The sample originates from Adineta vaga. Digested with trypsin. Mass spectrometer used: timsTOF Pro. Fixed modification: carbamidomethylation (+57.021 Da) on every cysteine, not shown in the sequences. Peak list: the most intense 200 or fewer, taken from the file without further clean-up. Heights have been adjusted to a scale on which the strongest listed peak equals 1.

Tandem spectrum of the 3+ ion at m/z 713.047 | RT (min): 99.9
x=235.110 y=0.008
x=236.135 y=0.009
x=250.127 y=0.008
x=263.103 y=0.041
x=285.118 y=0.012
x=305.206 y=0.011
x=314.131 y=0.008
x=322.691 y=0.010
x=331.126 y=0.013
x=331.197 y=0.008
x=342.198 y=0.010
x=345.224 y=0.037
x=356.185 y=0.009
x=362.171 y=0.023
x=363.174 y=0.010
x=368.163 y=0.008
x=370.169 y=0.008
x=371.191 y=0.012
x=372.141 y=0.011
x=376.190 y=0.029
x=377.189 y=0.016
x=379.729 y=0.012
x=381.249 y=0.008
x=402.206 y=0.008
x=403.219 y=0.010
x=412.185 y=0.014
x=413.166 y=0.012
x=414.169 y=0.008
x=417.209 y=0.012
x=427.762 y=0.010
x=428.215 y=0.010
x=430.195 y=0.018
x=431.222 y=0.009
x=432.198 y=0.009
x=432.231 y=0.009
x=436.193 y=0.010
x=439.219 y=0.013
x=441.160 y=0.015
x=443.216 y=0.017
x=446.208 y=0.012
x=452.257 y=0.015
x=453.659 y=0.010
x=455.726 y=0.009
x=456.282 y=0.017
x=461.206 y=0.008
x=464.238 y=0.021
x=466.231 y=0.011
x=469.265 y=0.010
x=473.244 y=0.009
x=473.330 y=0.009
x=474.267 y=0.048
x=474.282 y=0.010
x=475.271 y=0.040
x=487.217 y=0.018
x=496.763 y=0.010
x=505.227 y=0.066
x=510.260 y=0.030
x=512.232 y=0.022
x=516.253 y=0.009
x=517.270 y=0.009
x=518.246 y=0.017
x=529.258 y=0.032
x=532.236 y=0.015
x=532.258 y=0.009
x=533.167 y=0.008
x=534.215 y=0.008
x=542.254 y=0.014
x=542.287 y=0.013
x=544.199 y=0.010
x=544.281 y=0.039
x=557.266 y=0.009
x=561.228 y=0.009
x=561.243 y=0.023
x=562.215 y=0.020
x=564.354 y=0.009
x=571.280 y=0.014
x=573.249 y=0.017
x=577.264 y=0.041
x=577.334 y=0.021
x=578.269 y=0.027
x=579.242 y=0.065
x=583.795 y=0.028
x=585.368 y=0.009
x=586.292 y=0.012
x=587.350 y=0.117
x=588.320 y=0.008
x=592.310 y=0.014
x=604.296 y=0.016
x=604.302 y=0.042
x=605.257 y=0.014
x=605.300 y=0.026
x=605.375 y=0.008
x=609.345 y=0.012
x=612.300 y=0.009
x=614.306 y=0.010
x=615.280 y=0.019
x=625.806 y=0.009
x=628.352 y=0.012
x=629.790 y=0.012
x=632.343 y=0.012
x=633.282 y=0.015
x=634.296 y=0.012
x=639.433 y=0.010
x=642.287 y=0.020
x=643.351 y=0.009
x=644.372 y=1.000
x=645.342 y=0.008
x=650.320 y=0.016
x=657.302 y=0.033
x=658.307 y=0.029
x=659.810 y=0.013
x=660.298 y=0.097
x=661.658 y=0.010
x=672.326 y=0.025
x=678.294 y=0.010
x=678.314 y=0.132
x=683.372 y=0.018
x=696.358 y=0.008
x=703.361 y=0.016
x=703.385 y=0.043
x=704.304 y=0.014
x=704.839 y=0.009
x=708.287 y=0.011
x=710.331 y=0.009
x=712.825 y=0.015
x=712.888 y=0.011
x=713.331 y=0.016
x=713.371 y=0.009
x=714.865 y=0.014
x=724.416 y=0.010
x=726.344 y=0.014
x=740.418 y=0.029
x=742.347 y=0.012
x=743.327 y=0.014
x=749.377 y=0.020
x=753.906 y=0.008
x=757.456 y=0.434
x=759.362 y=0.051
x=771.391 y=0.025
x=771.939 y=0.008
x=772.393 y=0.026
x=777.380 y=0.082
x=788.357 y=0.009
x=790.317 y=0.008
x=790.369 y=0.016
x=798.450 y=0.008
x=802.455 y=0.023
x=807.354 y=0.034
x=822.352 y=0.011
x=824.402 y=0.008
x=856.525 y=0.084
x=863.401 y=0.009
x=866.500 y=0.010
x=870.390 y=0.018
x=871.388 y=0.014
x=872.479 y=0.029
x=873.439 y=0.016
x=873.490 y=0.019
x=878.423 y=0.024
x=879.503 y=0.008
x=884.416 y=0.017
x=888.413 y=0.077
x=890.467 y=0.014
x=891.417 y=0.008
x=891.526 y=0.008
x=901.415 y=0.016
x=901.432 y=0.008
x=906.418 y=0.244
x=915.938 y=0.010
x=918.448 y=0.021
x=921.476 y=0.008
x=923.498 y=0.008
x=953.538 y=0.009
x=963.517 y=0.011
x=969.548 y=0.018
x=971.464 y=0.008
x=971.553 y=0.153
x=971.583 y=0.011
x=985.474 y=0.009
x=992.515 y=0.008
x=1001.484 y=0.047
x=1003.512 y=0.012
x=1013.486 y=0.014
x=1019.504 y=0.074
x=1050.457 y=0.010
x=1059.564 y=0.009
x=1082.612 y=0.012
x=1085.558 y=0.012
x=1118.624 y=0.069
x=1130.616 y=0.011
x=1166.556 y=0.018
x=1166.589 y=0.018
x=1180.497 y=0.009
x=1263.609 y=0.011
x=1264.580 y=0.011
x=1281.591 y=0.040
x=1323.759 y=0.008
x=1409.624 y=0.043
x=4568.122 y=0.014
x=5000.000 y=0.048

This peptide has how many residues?
19 residues long.

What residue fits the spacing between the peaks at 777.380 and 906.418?
Peak-to-peak difference 129.038; matches glutamate (E), residue mass 129.043.

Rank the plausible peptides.
TFTNDVVEIFDVLGIEAVR
How sure: almost certain

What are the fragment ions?
y3 = 345.224; y4 = 474.267; y5 = 587.350; y6 = 644.372; y6++ = 322.691; y7 = 757.456; y8 = 856.525; y9 = 971.553; y10 = 1118.624; b5 = 579.242; b6 = 678.314; b7 = 777.380; b8 = 906.418; b9 = 1019.504; b10 = 1166.589; b11 = 1281.591; y9-H2O = 953.538; b4-H2O = 446.208; b5-H2O = 561.228; b5-NH3 = 562.215; b6-H2O = 660.298; b7-H2O = 759.362; b8-H2O = 888.413; b9-H2O = 1001.484; b11-NH3 = 1264.580; a8 = 878.423; internal-FD-CO = 235.110; internal-FD = 263.103; internal-TND = 331.126; internal-FDV = 362.171; internal-GIEA = 371.191; internal-NDVV = 428.215; internal-TNDV = 430.195; internal-DVVE = 443.216; internal-EIFD = 505.227; internal-FDV iso1 = 363.174

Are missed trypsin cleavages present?
No missed sites.